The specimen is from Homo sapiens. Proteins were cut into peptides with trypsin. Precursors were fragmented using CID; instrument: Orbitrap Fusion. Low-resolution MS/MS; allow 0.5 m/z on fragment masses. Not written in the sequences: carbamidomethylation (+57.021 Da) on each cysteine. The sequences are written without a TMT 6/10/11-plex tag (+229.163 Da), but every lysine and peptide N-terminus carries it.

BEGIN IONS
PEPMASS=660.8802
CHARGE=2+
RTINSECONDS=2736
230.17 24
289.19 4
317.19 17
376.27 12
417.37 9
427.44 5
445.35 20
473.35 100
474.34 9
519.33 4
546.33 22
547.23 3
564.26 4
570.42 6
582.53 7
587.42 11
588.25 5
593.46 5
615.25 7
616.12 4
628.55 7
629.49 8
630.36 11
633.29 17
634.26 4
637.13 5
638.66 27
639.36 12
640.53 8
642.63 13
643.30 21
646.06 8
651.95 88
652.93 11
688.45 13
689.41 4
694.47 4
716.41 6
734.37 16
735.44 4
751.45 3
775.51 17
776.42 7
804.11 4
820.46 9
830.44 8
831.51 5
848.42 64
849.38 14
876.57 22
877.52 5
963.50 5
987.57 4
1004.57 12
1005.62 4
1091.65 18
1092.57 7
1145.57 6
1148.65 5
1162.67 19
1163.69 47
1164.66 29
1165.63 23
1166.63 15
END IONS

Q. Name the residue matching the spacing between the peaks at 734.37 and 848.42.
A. The distance between the peaks is 114.05, which fits the residue mass of asparagine (N), 114.04.

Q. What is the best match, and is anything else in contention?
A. SQTSTNPK
Est. probability: 99%

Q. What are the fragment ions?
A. a1 289.19 | b1 317.19 | y1 376.27 | a2 417.37 | b2 445.35 | y2 473.35 | y2 13C 474.34 | b3 546.33 | b3 13C 547.23 | y3-NH3 570.42 | y3 587.42 | y3 13C 588.25 | b4-H2O 615.25 | b4 633.29 | b4 13C 634.26 | p-H2O++ 651.95 | y4 688.45 | y4 13C 689.41 | b5-H2O 716.41 | b5 734.37 | b5 13C 735.44 | y5 775.51 | y5 13C 776.42 | a6 820.46 | b6-H2O 830.44 | b6 848.42 | b6 13C 849.38 | y6 876.57 | y6 13C 877.52 | y7-NH3 987.57 | y7 1004.57 | y7 13C 1005.62

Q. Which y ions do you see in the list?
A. y1, y2, y3, y4, y5, y6 and y7.

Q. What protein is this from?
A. Regulation of nuclear pre-mRNA domain-containing protein 2 (RPRD2, Q5VT52), residues 170 to 177.